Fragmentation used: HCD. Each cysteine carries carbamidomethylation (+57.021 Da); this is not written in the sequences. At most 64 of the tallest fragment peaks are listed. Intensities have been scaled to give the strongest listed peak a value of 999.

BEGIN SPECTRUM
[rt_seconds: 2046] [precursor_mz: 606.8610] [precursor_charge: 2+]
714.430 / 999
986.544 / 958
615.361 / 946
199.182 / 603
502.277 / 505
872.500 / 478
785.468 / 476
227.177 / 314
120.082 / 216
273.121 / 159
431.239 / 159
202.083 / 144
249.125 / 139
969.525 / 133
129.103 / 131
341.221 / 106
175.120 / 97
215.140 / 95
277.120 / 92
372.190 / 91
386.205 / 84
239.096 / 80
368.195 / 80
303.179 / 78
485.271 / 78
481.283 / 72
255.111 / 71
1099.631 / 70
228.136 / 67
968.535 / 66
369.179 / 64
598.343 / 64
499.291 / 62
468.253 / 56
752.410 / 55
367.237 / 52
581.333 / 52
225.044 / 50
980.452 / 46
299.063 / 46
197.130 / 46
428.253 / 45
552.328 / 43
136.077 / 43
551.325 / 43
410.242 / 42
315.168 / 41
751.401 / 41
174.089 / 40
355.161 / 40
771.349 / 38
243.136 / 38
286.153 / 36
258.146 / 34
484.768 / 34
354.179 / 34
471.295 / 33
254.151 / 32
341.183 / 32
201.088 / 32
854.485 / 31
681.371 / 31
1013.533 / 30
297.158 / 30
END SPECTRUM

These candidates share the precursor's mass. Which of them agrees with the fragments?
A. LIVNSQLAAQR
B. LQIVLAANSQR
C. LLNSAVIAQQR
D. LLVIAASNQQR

LLNSAVIAQQR (C).

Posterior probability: 99%
What each peak is: {"175.12": "y1", "303.18": "y2", "431.24": "y3", "502.28": "y4", "615.36": "y5", "714.43": "y6", "785.47": "y7", "872.50": "y8", "986.54": "y9", "1099.63": "y10", "227.18": "b2", "341.22": "b3", "428.25": "b4", "499.29": "b5", "286.15": "y2-17", "854.49": "y8-18", "968.54": "y9-18", "969.53": "y9-17", "484.77": "y9-18^2+", "410.24": "b4-18", "481.28": "b5-18", "581.33": "b6-17", "199.18": "a2", "471.30": "a5", "598.34": "precursor-17^2+", "174.09": "internal-NS-28", "202.08": "internal-NS", "228.14": "internal-LN", "255.11": "internal-NSA-18", "258.15": "internal-SAV", "273.12": "internal-NSA", "297.16": "internal-LNS-18", "315.17": "internal-LNS", "372.19": "internal-NSAV", "386.21": "internal-LNSA"}